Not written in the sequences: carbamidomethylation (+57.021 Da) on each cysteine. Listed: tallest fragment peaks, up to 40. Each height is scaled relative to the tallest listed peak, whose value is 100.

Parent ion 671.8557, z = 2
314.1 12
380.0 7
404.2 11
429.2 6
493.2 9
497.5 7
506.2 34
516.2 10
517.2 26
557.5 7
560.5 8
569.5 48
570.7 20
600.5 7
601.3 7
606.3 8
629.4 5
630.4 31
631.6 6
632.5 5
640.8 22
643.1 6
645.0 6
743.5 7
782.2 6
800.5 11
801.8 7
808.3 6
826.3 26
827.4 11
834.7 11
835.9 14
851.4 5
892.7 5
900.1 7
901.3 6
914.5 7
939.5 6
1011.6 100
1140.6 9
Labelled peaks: 314.1 is b3-H2O, 404.2 is y3, 429.2 is b4, 506.2 is y9^2, 517.2 is y4, 630.4 is y5, 743.5 is y6, 800.5 is y7, 808.3 is b8-H2O, 826.3 is b8, 827.4 is b8+i, 914.5 is y8, 939.5 is b9, 1011.6 is y9, 1140.6 is y10
Candidates, best first:
1. TTEPNGLILFTH (secure, 99%)
Theoretical neutral mass: 1341.6929 Da
Bond coverage: 8 of 11
Neutral mass: 1341.697 Da
Cleavage: one end was not made by the enzyme

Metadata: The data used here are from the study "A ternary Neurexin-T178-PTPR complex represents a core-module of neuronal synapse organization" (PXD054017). The study's record names Mus musculus and Rattus norvegicus. Sample conditions: material: brain membrane fraction; treatment: affinity purification with anti-NRX1-3; method: Orbitrap Elite, CID top10. enzyme=trypsin. Note that fragmentation was by CID. Fragment tolerance: 0.5 m/z.